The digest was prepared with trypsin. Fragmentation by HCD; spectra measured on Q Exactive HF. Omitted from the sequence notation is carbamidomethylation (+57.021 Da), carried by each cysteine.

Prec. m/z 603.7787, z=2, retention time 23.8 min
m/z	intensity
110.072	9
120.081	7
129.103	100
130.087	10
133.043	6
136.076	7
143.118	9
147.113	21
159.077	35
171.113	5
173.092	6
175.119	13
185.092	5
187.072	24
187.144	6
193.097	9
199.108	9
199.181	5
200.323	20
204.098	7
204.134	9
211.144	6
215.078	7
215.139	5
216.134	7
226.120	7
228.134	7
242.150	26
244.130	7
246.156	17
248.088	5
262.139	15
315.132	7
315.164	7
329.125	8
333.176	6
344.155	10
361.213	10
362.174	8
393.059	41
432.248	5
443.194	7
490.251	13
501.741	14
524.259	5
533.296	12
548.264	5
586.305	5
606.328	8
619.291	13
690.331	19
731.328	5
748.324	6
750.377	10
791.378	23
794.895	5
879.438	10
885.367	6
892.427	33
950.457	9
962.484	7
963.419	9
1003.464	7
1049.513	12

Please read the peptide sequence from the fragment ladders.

Converting the precursor at m/z 603.7787 (2+) to neutral mass gives 1205.543 Da.

y ions, from the C-terminus, starting at water plus a proton (19.018):
y1 147.113: +128.095 = K
y2 262.139: +115.026 = D
y4 490.251: +228.112 = tentatively D + L/I, or E + V, or M + P, order unknown
y5 619.291: +129.040 = E
y6 690.331: +71.040 = A
y7 791.378: +101.047 = T
y8 892.427: +101.049 = T
Mass difference, last y ion to MH+: 314.12 = tentatively Q + W, order unknown

Reading from the N-terminal end, the b series starts at a proton (1.007):
b? 187.072: +186.065 = tentatively W, or A + D, or E + G, order unknown
b? 315.132: +128.060 = Q

These singly charged ions give only part of the sequence: [186.065]QTTAE[228.112]DK.

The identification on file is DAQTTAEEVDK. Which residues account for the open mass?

Gap 186.065 -> DA (186.064)
Gap 228.112 -> EV (228.111)
Total: 1205.541 Da calculated, 1205.543 Da from the precursor.

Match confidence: 99%
Assignments:
129.103: y1-H2O
130.087: y1-NH3
147.113: y1
159.077: a2
187.072: b2
244.130: y2-H2O
262.139: y2
315.132: b3
490.251: y4
501.741: y9-H2O²⁺
619.291: y5
690.331: y6
791.378: y7
892.427: y8
1003.464: y9-NH3